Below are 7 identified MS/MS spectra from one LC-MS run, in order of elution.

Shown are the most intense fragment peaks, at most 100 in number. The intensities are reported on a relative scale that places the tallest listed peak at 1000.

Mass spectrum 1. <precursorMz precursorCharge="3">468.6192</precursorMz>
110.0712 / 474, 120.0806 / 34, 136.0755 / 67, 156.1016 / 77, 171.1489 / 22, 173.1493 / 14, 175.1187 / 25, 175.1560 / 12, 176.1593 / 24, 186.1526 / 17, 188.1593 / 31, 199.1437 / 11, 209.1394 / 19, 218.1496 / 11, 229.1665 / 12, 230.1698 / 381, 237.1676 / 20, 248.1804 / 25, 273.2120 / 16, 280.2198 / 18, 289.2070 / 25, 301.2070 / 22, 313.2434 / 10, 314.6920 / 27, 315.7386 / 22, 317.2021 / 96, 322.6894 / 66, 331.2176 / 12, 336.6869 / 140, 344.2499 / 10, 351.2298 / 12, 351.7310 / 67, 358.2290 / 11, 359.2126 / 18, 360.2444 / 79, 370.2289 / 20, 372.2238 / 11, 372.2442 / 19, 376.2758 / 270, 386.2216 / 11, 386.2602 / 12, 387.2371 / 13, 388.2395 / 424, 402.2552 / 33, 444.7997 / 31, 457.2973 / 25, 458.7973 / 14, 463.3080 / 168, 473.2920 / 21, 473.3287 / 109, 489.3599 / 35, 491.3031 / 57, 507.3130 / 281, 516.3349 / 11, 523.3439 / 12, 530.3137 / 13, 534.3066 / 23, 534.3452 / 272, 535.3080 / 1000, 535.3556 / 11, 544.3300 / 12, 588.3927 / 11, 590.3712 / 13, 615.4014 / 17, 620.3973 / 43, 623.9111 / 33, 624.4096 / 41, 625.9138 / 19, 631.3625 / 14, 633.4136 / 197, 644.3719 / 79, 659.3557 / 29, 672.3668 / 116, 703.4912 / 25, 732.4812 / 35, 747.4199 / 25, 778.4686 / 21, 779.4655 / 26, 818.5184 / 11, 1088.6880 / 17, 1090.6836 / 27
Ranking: {"[TMT6plex]-SAFHVVASK[TMT6plex]": 0.99}
Molecular formula: C59[13C]8H108N14[15N]2O16
Assignments: {"y1": 376.2758, "y2": 463.3080, "y3": 534.3452, "y4": 633.4136, "y5": 732.4812, "y8(2+)": 544.3300, "b1": 317.2021, "b2": 388.2395, "b3": 535.3080, "b4": 672.3668, "b4(2+)": 336.6869, "b5(2+)": 386.2216, "y3-H2O": 516.3349, "y4-H2O": 615.4014, "y5-NH3(2+)": 358.2290, "b2-H2O": 370.2289, "a1": 289.2070, "a2": 360.2444, "a3": 507.3130, "a4": 644.3719, "internal-VV-CO": 171.1489, "internal-VV": 199.1437, "immonium H": 110.0712, "immonium F": 120.0806, "tag ion": 230.1698}

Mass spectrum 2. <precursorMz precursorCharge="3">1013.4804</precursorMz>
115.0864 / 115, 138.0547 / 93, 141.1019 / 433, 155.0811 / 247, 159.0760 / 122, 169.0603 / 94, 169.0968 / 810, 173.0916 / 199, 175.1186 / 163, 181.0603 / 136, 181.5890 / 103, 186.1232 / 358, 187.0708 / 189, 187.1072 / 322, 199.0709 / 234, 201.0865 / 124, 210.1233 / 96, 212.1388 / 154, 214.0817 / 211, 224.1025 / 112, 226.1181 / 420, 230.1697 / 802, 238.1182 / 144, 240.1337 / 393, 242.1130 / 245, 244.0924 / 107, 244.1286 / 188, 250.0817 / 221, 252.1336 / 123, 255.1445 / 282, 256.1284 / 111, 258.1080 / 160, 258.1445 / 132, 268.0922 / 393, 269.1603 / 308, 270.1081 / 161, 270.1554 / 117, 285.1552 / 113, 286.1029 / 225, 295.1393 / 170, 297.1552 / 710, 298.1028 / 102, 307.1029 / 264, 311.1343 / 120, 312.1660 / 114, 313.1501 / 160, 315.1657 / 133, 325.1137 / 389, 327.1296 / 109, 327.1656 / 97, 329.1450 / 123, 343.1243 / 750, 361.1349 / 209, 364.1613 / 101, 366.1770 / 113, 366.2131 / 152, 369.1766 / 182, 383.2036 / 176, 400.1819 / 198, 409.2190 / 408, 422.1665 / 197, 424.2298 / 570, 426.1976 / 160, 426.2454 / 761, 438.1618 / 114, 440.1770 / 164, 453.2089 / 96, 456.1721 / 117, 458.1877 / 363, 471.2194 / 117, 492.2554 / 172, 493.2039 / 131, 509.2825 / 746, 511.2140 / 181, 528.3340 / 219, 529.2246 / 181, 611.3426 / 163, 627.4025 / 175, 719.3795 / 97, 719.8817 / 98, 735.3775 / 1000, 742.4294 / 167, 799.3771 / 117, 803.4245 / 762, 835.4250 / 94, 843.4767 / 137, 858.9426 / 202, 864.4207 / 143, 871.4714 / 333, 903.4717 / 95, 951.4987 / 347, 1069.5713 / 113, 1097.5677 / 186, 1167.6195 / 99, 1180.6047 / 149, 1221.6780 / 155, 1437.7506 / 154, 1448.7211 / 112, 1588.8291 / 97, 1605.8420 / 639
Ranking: {"[Acetyl]-SSSGPAAEGEGTPAQPASEK[TMT6plex]EPEM[Oxidation]PGPR": 0.90}
Molecular formula: C123[13C]4H201N34[15N]O49S; Species: Sus scrofa
Assignments: {"y1": 175.1186, "y4": 426.2454, "y7": 799.3771, "y13(2+)": 835.4250, "b4": 361.1349, "b5": 458.1877, "b6": 529.2246, "y2-NH3": 255.1445, "y3-NH3": 312.1660, "y4-NH3": 409.2190, "y5-CH4SO": 509.2825, "y7-CH4SO": 735.3775, "y8-CH4SO": 864.4207, "y9-CH4SO": 1221.6780, "y11-CH4SO": 1437.7506, "y13-CH4SO": 1605.8420, "y13-CH4SO(2+)": 803.4245, "b2-H2O": 199.0709, "b3-H2O": 286.1029, "b4-H2O": 343.1243, "b5-H2O": 440.1770, "b6-H2O": 511.2140, "tag ion": 230.1697}

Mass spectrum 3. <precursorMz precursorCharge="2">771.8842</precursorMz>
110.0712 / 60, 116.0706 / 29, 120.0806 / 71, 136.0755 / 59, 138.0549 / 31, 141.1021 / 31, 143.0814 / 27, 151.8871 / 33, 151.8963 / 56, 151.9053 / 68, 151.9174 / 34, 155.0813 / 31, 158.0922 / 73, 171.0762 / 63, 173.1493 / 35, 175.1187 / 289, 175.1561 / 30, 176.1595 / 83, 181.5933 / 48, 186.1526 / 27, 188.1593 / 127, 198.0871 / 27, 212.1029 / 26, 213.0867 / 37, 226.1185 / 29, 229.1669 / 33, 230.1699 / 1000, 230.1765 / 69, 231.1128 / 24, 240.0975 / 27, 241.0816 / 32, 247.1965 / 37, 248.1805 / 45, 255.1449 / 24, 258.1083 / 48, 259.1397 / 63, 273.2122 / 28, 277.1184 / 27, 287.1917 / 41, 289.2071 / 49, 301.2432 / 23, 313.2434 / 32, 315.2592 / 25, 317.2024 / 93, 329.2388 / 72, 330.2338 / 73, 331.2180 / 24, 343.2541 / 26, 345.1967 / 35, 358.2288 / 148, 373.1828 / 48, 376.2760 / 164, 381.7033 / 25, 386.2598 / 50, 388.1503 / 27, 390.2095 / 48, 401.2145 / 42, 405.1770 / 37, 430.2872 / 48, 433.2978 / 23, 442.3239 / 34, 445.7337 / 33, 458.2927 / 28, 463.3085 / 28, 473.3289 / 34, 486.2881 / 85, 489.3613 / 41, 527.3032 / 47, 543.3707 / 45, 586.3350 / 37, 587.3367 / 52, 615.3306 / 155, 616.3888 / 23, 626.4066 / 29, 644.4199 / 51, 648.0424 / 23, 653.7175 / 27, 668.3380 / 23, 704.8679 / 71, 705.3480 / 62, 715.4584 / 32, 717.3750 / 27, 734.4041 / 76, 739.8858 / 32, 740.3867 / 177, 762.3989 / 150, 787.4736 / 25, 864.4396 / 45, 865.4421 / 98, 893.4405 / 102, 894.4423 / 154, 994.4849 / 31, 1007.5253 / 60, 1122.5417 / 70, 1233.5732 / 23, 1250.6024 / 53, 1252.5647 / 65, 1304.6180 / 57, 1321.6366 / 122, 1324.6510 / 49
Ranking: {"[TMT6plex]-QQEFMLM[Oxidation]NTR": 0.90, "[TMT6plex]-QQEFM[Oxidation]LMNTR": 0.10}
The fragments leave the site open.
Molecular formula: C62[13C]4H108N17[15N]O20S2; Species: Sus scrofa
Assignments, taking the likeliest candidate: {"y1": 175.1187, "y3": 390.2095, "b1": 358.2288, "b2": 486.2881, "b3": 615.3306, "b4": 762.3989, "b5": 893.4405, "y1-NH3": 158.0922, "y2-NH3": 259.1397, "y3-NH3": 373.1828, "y5-CH4SO": 586.3350, "y6-CH4SO": 717.3750, "y7-CH4SO": 864.4396, "a1": 330.2338, "a2": 458.2927, "a3": 587.3367, "a4": 734.4041, "a5": 865.4421, "prec-CH4SO(2+)": 739.8858, "internal-QEF": 405.1770, "immonium F": 120.0806, "tag ion": 230.1699}

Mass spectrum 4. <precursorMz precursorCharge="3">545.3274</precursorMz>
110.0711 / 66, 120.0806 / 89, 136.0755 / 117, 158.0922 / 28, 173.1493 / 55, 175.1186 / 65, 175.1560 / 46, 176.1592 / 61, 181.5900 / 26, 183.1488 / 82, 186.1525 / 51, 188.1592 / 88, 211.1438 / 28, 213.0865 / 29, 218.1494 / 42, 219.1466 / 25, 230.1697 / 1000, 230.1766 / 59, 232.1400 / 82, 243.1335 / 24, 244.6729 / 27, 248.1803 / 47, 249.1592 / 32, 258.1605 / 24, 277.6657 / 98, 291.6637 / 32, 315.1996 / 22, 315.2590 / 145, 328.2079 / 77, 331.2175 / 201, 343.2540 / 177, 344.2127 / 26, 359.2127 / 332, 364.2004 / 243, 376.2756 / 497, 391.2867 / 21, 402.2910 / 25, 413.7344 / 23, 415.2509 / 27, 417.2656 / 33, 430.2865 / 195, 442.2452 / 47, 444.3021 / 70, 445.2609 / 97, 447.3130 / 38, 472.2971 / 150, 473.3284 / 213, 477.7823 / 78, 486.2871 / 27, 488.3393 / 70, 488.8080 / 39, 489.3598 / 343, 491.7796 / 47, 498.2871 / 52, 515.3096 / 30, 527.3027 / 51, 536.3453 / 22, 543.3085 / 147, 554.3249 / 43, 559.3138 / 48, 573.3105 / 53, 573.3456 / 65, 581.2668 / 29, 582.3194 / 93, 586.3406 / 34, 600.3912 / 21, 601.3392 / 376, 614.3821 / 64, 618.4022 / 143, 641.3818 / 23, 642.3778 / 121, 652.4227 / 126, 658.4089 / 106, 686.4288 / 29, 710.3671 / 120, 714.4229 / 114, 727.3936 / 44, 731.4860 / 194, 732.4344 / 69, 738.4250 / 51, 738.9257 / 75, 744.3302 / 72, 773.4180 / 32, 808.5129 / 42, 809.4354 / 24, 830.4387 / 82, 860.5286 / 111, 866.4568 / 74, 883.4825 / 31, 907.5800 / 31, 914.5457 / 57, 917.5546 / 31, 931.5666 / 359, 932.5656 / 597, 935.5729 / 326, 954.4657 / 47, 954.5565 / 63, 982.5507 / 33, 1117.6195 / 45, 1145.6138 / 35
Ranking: {"[TMT6plex]-ERPDVGVYIK[TMT6plex]": 0.99}
Molecular formula: C69[13C]8H126N16[15N]2O20; Species: Sus scrofa
Assignments: {"y1": 376.2756, "y2": 489.3598, "y3": 652.4227, "y5": 808.5129, "y6": 907.5800, "b1": 359.2127, "b2": 515.3096, "b2(2+)": 258.1605, "b4": 727.3936, "b4(2+)": 364.2004, "b5(2+)": 413.7344, "b6": 883.4825, "b6(2+)": 442.2452, "b7": 982.5507, "b7(2+)": 491.7796, "b8": 1145.6138, "b8(2+)": 573.3105, "b2-NH3": 498.2871, "b4-NH3": 710.3671, "b5-NH3": 809.4354, "b6-NH3": 866.4568, "a1": 331.2175, "a7": 954.5565, "a8": 1117.6195, "immonium Y": 136.0755, "tag ion": 230.1697}

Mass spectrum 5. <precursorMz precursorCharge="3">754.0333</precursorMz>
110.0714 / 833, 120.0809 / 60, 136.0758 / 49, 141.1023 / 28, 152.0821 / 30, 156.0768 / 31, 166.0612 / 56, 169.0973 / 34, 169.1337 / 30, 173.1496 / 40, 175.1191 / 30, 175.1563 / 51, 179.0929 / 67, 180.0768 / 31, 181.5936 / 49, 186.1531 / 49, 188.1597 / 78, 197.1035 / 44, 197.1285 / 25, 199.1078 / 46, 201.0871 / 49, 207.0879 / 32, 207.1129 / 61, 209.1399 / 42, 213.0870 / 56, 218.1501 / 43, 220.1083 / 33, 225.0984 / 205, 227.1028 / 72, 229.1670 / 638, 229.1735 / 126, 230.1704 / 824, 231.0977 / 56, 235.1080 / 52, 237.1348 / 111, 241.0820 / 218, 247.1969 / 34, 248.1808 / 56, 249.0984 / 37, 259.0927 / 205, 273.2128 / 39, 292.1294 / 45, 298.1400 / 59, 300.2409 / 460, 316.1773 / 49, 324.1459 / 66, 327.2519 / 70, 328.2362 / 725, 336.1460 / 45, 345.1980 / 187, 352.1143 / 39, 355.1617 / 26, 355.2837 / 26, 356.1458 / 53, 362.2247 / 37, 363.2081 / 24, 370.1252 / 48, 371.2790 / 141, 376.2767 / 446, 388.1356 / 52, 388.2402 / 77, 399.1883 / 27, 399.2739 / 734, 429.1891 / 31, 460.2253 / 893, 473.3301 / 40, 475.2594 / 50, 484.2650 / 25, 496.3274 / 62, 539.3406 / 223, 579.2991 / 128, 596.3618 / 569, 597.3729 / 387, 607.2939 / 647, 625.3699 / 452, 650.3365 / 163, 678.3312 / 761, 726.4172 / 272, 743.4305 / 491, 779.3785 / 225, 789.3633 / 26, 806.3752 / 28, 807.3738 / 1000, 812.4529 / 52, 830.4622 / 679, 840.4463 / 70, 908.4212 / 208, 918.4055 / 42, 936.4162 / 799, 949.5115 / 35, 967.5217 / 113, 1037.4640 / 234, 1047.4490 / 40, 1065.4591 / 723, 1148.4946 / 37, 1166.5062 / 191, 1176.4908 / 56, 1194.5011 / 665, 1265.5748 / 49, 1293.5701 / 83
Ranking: {"[TMT6plex]-DDFAEEEEVHSFGYK[TMT6plex]": 0.99}
Molecular formula: C96[13C]8H148N20[15N]2O34; Species: Sus scrofa
Assignments: {"y1": 376.2767, "y2": 539.3406, "y3": 596.3618, "y4": 743.4305, "y5": 830.4622, "y6": 967.5217, "y6(2+)": 484.2650, "b1": 345.1980, "b2": 460.2253, "b3": 607.2939, "b4": 678.3312, "b5": 807.3738, "b6": 936.4162, "b7": 1065.4591, "b8": 1194.5011, "b9": 1293.5701, "y5-H2O": 812.4529, "y6-H2O": 949.5115, "y6-H2O(2+)": 475.2594, "b5-H2O": 789.3633, "b6-H2O": 918.4055, "b7-H2O": 1047.4490, "b8-H2O": 1176.4908, "a3": 579.2991, "a4": 650.3365, "a5": 779.3785, "a6": 908.4212, "a7": 1037.4640, "a8": 1166.5062, "a9": 1265.5748, "internal-HS-CO": 197.1035, "internal-AE": 201.0871, "internal-HS-H2O": 207.0879, "internal-SF-CO": 207.1129, "internal-VH-CO": 209.1399, "internal-HS": 225.0984, "internal-EE-CO": 231.0977, "internal-SF": 235.1080, "internal-VH": 237.1348, "internal-EE-H2O": 241.0820, "internal-EE": 259.0927, "internal-SFG": 292.1294, "internal-EEE-H2O": 370.1252, "internal-EEE": 388.1356, "internal-HSFG": 429.1891, "immonium H": 110.0714, "immonium F": 120.0809, "immonium Y": 136.0758, "tag ion": 230.1704}

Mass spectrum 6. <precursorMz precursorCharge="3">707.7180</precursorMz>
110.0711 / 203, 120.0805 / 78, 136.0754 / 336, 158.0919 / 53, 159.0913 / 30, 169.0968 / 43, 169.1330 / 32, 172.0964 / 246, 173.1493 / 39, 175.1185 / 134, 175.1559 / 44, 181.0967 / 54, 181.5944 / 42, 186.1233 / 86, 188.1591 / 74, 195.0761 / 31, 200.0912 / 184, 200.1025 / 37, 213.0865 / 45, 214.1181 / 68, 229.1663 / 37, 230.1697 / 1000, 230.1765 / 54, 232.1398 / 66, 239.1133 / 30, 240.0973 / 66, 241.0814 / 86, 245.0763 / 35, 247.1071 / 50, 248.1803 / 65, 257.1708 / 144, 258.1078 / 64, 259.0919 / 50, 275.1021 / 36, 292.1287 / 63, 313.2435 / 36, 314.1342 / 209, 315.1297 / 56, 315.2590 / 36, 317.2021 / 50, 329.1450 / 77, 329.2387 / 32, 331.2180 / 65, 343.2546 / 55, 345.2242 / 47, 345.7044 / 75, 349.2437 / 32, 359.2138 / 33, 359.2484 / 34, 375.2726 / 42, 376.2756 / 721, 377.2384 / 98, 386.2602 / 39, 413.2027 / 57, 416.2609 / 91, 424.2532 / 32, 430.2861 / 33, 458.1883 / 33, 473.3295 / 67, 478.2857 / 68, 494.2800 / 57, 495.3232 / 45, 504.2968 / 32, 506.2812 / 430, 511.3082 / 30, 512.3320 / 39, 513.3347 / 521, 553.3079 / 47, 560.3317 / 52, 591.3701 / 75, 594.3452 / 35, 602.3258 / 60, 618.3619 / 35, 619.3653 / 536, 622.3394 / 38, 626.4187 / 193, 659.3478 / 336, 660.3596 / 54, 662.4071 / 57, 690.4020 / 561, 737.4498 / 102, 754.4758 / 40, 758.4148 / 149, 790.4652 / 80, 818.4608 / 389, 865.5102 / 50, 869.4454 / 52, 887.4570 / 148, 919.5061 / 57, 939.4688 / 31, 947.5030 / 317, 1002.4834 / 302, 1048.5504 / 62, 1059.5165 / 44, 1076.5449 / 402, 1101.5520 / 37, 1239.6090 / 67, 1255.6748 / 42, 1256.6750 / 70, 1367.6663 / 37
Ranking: {"[TMT6plex]-FELAQEEYQQLHK[TMT6plex]": 0.99}
Molecular formula: C91[13C]8H151N21[15N]2O28
Assignments: {"y1": 376.2756, "y2": 513.3347, "y2(2+)": 257.1708, "y3": 626.4187, "y4": 754.4758, "b1": 377.2384, "b2": 506.2812, "b3": 619.3653, "b4": 690.4020, "b5": 818.4608, "b6": 947.5030, "b7": 1076.5449, "b8": 1239.6090, "b9": 1367.6663, "y1-NH3": 359.2484, "y2-H2O": 495.3232, "y4-NH3": 737.4498, "y5-NH3": 865.5102, "b7-NH3": 1059.5165, "a1": 349.2437, "a2": 478.2857, "a3": 591.3701, "a4": 662.4071, "a5": 790.4652, "a6": 919.5061, "a7": 1048.5504, "internal-AQ": 200.1025, "internal-QE-H2O": 240.0973, "internal-EE-H2O": 241.0814, "internal-QE": 258.1078, "internal-EE": 259.0919, "internal-YQ": 292.1287, "internal-AQE": 329.1450, "internal-AQEE": 458.1883, "immonium H": 110.0711, "immonium F": 120.0805, "immonium Y": 136.0754, "tag ion": 230.1697}

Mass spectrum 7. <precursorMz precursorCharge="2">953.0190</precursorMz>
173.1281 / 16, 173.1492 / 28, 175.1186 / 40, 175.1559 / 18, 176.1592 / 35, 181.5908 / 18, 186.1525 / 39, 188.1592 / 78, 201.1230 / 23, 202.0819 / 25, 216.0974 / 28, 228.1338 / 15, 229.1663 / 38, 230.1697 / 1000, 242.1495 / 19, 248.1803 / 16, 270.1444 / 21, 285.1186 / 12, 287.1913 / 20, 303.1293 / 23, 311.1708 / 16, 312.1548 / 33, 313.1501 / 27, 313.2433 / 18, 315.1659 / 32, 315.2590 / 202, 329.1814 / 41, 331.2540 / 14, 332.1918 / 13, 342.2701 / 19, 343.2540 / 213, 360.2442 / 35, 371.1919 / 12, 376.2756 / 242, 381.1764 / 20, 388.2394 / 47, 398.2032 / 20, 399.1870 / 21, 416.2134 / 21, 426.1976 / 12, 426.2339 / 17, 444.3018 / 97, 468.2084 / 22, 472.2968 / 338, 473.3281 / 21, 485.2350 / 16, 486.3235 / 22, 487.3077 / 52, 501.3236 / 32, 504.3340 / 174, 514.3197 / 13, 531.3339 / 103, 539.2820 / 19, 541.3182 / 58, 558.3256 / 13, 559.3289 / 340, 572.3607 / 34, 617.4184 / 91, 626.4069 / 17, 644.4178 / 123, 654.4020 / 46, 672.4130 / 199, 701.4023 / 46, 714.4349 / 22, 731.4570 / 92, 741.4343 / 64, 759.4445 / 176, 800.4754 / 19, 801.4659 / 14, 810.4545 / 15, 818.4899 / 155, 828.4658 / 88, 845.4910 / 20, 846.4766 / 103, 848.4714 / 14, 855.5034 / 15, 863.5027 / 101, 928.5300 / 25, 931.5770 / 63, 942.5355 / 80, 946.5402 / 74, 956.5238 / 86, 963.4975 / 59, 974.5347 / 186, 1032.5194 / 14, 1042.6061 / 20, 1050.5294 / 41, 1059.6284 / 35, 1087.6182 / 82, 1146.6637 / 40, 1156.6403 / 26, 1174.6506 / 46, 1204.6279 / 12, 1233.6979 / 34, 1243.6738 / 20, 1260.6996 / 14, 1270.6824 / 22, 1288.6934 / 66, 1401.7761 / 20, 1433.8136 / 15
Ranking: {"[TMT6plex]-GTIAEFDSPTNLIAAR": 0.90}
Molecular formula: C81[13C]4H138N21[15N]O27
Assignments: {"y1": 175.1186, "y8": 855.5034, "y9": 942.5355, "y11": 1204.6279, "b1": 287.1913, "b2": 388.2394, "b3": 501.3236, "b4": 572.3607, "b5": 701.4023, "b6": 848.4714, "b7": 963.4975, "b8": 1050.5294, "b8-H2O": 1032.5194, "a2": 360.2442, "a3": 473.3281, "tag ion": 230.1697}
Apparently also in the isolation window: [TMT6plex]-IESLSSQLSNLQK[TMT6plex] (2+, m/z 953.06): y1 376.2756, b2 472.2968, y2 504.3340, b3 559.3289, y3 617.4184, b4 672.4130, y4 731.4570, b5 759.4445, y5 818.4899, b6 846.4766, y6 931.5770, b7 974.5347, y7 1059.6284, b8 1087.6182, y8 1146.6637, b9 1174.6506, y9 1233.6979, b10 1288.6934, b11 1401.7761, y11 1433.8136

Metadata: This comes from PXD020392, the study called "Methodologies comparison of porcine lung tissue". Source species: Sus scrofa domesticus. The study compares lung proteomes of control pigs and pigs that breathed hydrogen sulfide, using this as a test case for MS2, SPS-MS3 and real-time-search MS3 acquisition of TMT-labelled peptides. All conditions are pooled in one TMT 11-plex, so each run holds a mix of control and H2S samples and differs only in acquisition method. The sample: material: lung tissue; tmt mix: control and hydrogen sulfide inhalation lung samples; fraction: fraction 4. Cleaved with trypsin. Fragmentation: HCD; instrument: Orbitrap Fusion Lumos.